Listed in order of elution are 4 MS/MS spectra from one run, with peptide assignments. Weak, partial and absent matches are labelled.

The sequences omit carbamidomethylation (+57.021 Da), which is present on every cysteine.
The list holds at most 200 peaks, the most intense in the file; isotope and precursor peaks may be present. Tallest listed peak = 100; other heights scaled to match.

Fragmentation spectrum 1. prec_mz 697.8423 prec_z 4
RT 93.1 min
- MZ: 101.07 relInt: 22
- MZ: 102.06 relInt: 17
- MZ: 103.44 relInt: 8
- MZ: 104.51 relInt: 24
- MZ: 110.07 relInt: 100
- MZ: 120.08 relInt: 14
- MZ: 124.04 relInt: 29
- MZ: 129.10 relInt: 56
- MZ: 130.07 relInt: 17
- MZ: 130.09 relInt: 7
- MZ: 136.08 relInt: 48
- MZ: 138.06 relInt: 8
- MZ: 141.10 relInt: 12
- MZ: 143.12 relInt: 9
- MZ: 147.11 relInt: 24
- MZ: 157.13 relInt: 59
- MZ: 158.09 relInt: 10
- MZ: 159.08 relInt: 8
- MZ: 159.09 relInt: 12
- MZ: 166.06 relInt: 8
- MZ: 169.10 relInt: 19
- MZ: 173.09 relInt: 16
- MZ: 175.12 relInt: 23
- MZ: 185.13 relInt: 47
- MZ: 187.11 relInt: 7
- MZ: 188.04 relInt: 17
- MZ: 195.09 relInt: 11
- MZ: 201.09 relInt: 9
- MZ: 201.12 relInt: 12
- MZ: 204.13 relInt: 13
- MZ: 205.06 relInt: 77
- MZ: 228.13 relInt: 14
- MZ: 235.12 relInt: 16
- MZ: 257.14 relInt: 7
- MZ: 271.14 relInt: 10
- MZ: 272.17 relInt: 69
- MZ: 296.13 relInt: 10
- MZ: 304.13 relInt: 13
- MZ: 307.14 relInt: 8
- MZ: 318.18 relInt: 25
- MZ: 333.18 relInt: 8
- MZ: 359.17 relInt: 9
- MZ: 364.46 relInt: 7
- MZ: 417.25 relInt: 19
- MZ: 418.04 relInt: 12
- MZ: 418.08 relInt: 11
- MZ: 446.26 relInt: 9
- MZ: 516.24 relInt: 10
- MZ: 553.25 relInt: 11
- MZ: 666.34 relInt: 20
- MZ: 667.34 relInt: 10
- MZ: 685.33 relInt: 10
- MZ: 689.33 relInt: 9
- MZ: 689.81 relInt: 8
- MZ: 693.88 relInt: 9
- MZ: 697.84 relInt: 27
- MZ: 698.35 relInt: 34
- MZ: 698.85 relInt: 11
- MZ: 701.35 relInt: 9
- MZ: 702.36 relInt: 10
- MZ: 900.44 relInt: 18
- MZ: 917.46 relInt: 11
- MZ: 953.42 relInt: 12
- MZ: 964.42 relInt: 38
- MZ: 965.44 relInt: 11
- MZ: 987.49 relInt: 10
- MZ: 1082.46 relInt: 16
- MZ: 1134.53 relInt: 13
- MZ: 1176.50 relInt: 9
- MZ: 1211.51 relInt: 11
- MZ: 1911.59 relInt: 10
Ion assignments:
175.12 → y(1) +R
272.17 → y(2) +P
516.24 → y(4) +DE
701.35 → y(6) +GK
900.44 → y(8) +AQ
987.49 → y(9) +S
1134.53 → y(10) +F
359.17 → b(3) +WAT
553.25 → b(5) +HG
666.34 → b(6) +I
158.09 → y(1)-NH3
917.46 → b(9)-H2O
296.13 → int THG
101.07 → immonium Q
102.06 → immonium E
110.07 → immonium H
120.08 → immonium F
136.08 → immonium Y
159.09 → immonium W
667.34 → b(6) iso1
First choice: WATHGIPATYNAHPHFSAQGKDEPR
Assignment confidence: high, 90%
Could also be: nothing close
Mods: none; Monoisotopic mass: 2787.3266 Da; Bond coverage: 10 of 24

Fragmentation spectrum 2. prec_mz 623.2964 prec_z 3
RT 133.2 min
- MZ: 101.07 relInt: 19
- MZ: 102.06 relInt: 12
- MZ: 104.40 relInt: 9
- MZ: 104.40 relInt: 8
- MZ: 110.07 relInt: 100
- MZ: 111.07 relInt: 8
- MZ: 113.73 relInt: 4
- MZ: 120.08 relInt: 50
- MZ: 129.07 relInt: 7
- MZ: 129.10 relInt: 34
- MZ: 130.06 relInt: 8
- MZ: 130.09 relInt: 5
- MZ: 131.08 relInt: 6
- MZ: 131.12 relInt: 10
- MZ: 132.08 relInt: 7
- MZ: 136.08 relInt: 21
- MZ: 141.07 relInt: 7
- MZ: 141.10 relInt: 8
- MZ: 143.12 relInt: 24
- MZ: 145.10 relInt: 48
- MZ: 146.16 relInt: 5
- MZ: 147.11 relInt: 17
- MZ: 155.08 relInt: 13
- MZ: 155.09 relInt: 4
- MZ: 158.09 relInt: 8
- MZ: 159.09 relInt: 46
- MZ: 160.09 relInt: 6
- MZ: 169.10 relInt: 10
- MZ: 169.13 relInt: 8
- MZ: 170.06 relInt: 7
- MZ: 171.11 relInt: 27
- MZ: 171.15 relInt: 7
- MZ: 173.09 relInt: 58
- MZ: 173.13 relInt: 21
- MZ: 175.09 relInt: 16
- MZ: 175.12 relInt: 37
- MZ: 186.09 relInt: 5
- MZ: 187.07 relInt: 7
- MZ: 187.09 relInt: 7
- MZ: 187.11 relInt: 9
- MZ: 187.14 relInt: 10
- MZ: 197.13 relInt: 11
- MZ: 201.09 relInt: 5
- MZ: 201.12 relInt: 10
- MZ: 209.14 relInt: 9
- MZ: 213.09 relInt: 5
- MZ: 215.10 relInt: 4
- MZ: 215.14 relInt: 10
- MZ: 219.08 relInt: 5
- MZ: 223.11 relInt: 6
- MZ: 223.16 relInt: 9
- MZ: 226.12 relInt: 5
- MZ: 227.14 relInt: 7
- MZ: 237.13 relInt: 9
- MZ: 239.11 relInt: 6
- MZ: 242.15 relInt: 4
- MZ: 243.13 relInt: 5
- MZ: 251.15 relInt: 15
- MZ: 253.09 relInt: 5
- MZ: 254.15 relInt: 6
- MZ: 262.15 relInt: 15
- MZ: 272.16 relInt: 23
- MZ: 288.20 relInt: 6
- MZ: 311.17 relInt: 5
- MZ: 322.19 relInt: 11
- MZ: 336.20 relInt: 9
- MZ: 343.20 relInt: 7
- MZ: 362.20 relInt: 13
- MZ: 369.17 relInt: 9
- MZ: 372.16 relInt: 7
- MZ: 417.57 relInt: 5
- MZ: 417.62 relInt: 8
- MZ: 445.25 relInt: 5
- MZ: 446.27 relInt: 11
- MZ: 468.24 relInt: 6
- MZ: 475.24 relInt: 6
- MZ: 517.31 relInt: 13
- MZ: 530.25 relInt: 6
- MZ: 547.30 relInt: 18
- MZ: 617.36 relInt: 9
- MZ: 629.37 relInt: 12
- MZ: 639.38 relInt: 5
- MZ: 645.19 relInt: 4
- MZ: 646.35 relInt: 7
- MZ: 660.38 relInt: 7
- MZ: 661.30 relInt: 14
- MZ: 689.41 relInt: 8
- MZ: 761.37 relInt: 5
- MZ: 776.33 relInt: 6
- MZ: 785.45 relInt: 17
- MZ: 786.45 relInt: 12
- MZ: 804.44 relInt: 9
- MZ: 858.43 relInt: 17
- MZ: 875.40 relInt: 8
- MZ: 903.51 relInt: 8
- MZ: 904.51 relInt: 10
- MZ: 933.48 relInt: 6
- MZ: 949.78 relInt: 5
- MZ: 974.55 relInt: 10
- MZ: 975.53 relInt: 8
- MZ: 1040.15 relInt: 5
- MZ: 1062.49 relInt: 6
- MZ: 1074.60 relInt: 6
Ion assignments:
175.12 → y(1) +R
475.24 → y(3) +NW
661.30 → y(5) +GE
776.33 → y(6) +D
875.40 → y(7) +V
251.15 → b(2) +HI
322.19 → b(3) +A
547.30 → b(5) +PQ
660.38 → b(6) +I
158.09 → y(1)-NH3
223.16 → a(2)
101.07 → immonium Q
102.06 → immonium E
110.07 → immonium H
159.09 → immonium W
111.07 → immonium H iso1
160.09 → immonium W iso1
First choice: HIAPQIM[+15.9949]ADVDGENWR
Assignment confidence: very high, 99%
Could also be: nothing close
Mods: oxidation on M7; Monoisotopic mass: 1866.8683 Da; Bond coverage: 9 of 15

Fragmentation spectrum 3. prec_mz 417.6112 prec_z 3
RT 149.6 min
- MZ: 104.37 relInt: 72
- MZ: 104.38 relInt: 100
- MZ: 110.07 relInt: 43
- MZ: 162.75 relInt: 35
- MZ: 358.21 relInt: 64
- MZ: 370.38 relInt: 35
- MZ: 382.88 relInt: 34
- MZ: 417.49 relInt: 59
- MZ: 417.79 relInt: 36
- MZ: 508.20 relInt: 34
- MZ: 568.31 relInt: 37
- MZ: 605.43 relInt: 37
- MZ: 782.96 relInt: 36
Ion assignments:
358.21 → y(3) +PNK
First choice: LKVNLVLIPNK
Assignment confidence: low, 60%
Could also be: nothing close

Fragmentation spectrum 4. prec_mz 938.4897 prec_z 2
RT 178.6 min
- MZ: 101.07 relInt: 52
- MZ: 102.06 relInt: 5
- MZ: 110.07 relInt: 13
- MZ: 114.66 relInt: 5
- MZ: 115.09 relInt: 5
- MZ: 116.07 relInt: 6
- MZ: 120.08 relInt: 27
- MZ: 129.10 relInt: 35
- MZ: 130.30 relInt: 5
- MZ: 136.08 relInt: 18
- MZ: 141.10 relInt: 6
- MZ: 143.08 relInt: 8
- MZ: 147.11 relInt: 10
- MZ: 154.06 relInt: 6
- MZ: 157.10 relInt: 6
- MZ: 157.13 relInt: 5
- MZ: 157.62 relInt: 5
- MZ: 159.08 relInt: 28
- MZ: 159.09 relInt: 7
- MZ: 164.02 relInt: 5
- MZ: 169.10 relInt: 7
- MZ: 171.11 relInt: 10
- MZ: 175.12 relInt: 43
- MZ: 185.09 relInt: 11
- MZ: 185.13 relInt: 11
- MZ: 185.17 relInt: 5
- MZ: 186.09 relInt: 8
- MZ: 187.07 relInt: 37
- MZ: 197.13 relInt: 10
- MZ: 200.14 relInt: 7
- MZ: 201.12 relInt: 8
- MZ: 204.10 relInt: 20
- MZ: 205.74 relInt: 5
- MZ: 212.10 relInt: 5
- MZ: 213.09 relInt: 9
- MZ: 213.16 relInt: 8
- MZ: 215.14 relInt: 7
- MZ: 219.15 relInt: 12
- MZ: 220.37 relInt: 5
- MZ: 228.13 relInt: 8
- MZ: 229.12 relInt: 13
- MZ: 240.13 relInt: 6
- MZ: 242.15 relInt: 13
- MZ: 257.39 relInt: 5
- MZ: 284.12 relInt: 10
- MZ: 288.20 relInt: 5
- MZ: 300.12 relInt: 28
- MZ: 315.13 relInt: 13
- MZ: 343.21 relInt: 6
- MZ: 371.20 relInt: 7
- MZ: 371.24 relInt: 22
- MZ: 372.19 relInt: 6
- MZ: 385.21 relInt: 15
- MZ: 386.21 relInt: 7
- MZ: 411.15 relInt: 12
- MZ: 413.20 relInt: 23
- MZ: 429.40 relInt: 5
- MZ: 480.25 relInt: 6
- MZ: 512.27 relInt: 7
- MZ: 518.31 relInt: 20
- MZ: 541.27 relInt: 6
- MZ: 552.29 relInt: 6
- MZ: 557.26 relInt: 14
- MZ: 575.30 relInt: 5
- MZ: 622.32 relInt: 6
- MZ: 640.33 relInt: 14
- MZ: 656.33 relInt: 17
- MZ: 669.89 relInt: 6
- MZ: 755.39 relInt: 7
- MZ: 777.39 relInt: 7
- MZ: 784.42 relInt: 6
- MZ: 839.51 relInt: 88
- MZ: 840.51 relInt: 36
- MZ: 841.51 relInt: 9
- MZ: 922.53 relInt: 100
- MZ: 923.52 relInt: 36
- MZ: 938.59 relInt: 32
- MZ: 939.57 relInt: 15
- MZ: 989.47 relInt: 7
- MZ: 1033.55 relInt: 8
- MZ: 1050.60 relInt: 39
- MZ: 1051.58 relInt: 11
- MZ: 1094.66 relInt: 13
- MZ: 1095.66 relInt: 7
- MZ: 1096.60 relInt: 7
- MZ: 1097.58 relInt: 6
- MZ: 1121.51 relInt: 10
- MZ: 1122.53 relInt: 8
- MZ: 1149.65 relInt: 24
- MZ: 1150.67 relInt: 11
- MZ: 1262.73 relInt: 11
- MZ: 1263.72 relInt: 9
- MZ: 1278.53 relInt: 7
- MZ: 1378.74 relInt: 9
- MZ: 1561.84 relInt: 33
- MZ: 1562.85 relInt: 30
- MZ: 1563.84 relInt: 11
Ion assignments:
175.12 → y(1) +R
371.24 → y(3) +PV
518.31 → y(4) +F
922.53 → y(8)
1149.65 → y(10) +VQ
1262.73 → y(11) +L
1561.84 → y(14) +PSD
187.07 → b(2) +DA
315.13 → b(3) +Q
1033.55 → y(9)-NH3
159.08 → a(2)
300.12 → int PSD
413.20 → int PSDL
512.27 → int PSDLV
552.29 → int PGHIF
640.33 → int PSDLVQ
101.07 → immonium Q
110.07 → immonium H
120.08 → immonium F
923.52 → y(8) iso1
1150.67 → y(10) iso1
1263.72 → y(11) iso1
1562.85 → y(14) iso1
1563.84 → y(14) iso2
First choice: DAQPSDLVQPGHIFPVR
Assignment confidence: very high, 99%
Could also be: nothing close
Mods: none; Monoisotopic mass: 1874.9639 Da; Bond coverage: 8 of 16

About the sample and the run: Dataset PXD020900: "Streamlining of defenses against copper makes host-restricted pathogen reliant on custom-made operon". The sample was taken from Bordetella bronchiseptica. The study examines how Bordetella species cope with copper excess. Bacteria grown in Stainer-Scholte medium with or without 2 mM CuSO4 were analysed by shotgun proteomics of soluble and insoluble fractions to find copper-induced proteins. The sample: material: cells; medium: Stainer-Scholte medium. Proteins were subjected to digestion with trypsin. The peptides were measured on Q Exactive.